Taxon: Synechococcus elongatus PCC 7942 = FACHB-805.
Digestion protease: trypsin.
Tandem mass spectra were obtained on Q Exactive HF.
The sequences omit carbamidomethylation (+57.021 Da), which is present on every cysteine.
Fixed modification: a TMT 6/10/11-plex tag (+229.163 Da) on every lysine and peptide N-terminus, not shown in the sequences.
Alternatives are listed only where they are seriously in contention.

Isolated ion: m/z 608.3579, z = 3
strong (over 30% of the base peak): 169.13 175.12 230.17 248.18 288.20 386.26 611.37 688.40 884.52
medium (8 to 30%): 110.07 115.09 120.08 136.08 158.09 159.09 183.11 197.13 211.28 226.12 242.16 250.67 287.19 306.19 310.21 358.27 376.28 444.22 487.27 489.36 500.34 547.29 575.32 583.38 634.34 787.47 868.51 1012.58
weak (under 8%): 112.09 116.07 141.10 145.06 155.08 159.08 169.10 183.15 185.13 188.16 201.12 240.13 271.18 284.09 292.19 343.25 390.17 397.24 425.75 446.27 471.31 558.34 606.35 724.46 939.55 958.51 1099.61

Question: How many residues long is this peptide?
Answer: 16 residues in total.

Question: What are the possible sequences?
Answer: GVPQLSGAPVLATDLR (prob. 99%)

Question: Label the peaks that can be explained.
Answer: 112.09: Imm-R-NH3; 141.10: internal-AP-CO; 145.06: internal-SG; 158.09: y1-NH3+; 169.10: internal-AP; 169.13: internal-VP-CO; 175.12: y1+; 183.11: internal-LS-H2O; 185.13: internal-LA; 197.13: internal-VP; 201.12: internal-LS; 226.12: internal-PQ; 230.17: tag ion; 271.18: y2-NH3+; 287.19: b1+; 288.20: y2+; 310.21: internal-PVL; 358.27: a2+; 386.26: b2+; 575.32: y5+; 583.38: a4+; 611.37: b4+; 688.40: y6+; 724.46: b5+; 787.47: y7+; 868.51: b7+; 884.52: y8+; 939.55: b8+; 1012.58: y10+; 1099.61: y11+

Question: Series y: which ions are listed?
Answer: y1, y2, y5, y6, y7, y8, y10 and y11.

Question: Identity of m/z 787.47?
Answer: m/z 787.47: y7+, the last 7 residues (VLATDLR), charge 1+.

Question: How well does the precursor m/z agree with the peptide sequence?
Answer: Computed m/z 608.3578, giving +0.2 ppm error.

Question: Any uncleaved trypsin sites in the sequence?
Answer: Count: 0.